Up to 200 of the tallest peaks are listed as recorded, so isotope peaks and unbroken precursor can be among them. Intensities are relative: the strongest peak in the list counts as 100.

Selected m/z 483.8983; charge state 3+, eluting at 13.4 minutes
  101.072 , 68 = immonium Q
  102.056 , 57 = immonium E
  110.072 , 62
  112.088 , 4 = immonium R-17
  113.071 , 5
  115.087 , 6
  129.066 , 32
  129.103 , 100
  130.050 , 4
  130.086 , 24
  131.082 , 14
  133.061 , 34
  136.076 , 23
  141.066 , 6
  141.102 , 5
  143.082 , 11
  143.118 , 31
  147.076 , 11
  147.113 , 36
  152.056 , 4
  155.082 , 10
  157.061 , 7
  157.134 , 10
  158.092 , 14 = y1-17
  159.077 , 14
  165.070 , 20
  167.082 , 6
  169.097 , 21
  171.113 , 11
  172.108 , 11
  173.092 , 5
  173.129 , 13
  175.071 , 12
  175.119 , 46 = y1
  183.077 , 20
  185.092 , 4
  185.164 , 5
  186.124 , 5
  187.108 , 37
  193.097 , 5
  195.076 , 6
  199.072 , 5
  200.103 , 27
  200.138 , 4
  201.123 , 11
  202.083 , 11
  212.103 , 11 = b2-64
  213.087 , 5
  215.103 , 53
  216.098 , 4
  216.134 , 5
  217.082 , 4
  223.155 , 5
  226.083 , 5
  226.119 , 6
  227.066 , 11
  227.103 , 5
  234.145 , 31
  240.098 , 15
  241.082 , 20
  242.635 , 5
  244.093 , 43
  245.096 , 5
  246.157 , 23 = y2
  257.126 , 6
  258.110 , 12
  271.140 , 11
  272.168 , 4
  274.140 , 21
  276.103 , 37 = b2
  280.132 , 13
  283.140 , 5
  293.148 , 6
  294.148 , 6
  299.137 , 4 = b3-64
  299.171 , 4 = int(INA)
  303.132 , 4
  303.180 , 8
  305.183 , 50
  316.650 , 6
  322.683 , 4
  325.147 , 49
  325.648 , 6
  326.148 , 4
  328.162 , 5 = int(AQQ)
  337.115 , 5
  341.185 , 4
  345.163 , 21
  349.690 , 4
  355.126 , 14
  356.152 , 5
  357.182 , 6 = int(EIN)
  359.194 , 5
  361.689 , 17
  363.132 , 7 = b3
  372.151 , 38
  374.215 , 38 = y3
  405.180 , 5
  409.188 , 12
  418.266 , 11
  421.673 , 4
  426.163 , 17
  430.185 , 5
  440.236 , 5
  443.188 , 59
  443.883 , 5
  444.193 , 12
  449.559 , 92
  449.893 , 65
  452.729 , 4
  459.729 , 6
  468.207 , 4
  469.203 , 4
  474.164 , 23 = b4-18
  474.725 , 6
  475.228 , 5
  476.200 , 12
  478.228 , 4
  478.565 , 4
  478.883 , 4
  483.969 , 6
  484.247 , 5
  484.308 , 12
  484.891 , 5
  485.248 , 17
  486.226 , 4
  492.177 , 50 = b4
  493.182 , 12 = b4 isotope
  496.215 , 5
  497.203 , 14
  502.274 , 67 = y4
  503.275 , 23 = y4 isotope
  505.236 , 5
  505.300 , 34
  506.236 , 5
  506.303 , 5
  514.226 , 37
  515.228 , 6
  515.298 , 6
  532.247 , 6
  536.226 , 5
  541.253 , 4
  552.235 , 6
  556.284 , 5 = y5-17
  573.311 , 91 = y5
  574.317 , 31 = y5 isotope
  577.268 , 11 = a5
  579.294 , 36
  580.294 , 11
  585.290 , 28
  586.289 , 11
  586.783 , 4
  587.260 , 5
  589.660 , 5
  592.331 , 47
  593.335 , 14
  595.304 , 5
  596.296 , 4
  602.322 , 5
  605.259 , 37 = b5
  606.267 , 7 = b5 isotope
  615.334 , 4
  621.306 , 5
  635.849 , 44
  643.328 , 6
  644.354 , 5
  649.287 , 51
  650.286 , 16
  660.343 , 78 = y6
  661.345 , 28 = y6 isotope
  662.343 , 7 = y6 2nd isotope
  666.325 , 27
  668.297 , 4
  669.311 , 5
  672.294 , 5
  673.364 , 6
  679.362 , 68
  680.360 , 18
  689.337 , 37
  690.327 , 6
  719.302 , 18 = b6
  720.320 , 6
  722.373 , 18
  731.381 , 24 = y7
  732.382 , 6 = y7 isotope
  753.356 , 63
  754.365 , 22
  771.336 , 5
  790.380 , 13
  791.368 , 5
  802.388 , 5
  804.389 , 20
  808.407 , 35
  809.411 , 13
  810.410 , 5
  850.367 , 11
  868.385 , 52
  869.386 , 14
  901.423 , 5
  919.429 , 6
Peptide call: M[+15.9949]QSEINASAQQAR
Probability correct: 99%
PTMs: oxidation on M1; Formula: C56H96N20O23S; Calculated mass: 1448.6678 Da; Mass error: +3.6 ppm; Matched intensity: 25%; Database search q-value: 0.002; Source protein: NADH-quinone oxidoreductase subunit E (nuoE, A0A6L9JSB1); Residues: 1-13; Species: Photorhabdus laumondii; Neutral mass: 1448.673 Da; Residues whose order the peaks leave open: M1-Q2
Another precursor seems to contribute: DQQAAQESSSLASK, charge 3, m/z 483.90; its peaks: y1 147.113, y2 234.145, b2 244.093, y3 305.183, b3 372.151, y4 418.266, b4 443.188, y5 505.300, b5 514.226, y6 592.331, y7 679.362, b7 771.336, y8 808.407

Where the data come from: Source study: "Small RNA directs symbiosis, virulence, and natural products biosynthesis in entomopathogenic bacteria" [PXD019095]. organism=Photorhabdus laumondii. Proteins were subjected to digestion with trypsin. The data come from Q Exactive.